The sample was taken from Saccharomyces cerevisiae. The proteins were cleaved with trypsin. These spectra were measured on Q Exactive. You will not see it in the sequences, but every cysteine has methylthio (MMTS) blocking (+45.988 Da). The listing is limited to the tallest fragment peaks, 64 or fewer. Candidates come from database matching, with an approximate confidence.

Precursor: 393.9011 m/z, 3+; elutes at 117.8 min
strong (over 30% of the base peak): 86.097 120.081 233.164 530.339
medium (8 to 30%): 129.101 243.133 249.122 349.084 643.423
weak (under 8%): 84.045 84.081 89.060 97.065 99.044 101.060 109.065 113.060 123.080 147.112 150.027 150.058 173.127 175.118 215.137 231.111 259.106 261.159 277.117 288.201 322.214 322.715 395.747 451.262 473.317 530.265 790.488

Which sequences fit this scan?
{"FLEFIGGLKR": 0.99}

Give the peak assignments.
120.081 (immonium F), 86.097 (immonium L/I), 530.339 (y5+), 233.164 (a2+), 643.423 (y6+), 249.122 (int EF-CO), 243.133 (int LE), 175.118 (y1+), 395.747 (y7++), 790.488 (y7+), 277.117 (int EF), 215.137 (int LE-CO), 261.159 (b2+), 259.106 (int EF-H2O), 84.045 (immonium E-H2O), 473.317 (y4+), 322.214 (y6++), 451.262 (y8-H2O++), 84.081 (immonium K-NH3)

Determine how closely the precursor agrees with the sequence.
Error +0.2 ppm vs. calculated m/z 393.9010.

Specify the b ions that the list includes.
b2.

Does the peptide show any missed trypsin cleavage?
1, namely after K9.